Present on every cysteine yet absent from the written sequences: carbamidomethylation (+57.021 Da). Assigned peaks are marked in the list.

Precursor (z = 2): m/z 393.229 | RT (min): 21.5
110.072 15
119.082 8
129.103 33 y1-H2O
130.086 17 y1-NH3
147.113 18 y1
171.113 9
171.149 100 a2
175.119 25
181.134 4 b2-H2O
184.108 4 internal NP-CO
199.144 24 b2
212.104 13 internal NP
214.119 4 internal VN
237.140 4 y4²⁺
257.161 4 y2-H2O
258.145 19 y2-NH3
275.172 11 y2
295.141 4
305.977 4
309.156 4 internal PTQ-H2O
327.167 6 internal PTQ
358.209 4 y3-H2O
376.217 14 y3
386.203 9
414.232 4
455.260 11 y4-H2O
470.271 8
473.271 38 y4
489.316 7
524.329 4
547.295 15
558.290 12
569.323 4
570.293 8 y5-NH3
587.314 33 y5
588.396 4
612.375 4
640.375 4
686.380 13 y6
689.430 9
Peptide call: VVNPTQK, very strong
Intensity explained: 72% | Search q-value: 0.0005 | Order taken from the database: none

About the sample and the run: The sample was obtained from Homo sapiens. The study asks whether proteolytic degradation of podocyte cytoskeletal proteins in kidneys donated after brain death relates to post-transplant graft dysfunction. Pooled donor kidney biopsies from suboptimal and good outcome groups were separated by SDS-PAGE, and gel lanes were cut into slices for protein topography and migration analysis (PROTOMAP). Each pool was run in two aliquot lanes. The sample: run type: fraction series; material: kidney cortex biopsy, pooled; fraction: gel slice 11. Digestion protease: trypsin. Acquisition was done on Q Exactive HF.